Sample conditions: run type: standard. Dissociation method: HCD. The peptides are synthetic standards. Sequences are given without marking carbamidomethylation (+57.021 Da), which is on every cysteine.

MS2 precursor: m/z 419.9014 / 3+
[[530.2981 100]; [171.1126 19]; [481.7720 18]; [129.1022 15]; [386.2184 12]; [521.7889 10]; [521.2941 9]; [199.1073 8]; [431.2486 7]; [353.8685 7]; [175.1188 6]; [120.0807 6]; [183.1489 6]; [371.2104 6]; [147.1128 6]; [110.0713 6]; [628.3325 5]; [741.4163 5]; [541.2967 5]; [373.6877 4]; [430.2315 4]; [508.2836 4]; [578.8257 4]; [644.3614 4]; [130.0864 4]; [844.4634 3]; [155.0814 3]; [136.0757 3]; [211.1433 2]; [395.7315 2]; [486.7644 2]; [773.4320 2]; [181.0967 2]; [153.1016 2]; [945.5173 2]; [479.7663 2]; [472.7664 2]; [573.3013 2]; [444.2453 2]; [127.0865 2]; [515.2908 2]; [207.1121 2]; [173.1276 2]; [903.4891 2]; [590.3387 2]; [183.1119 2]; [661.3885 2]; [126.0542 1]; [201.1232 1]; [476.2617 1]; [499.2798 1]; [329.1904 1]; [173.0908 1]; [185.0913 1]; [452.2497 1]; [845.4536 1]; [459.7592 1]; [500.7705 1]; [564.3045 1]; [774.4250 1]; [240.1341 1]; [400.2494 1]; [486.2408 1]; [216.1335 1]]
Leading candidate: TPPTASLTRASR
Conf.: 0.99
Next best: nothing close
Modified residues: none | Precursor error: -1.1 ppm | Matched intensity: 65% | Residues whose order the peaks leave open: S6-L7, T8-S11
Peak assignments: 175.1188 [y1]; 590.3387 [y5]; 395.7315 [y7(2+)]; 431.2486 [y8(2+)]; 481.7720 [y9(2+)]; 530.2981 [y10(2+)]; 353.8685 [y10(3+)]; 578.8257 [y11(2+)]; 386.2184 [y11(3+)]; 199.1073 [b2]; 773.4320 [y7-NH3]; 844.4634 [y8-NH3]; 945.5173 [y9-NH3]; 472.7664 [y9-H2O(2+)]; 521.2941 [y10-H2O(2+)]; 521.7889 [y10-NH3(2+)]; 181.0967 [b2-H2O]; 171.1126 [a2]; 155.0814 [internal TA-H2O]; 173.0908 [internal TA]; 173.1276 [internal SL-CO]; 183.1119 [internal SL-H2O]; 201.1232 [internal SL]; 329.1904 [internal TRA]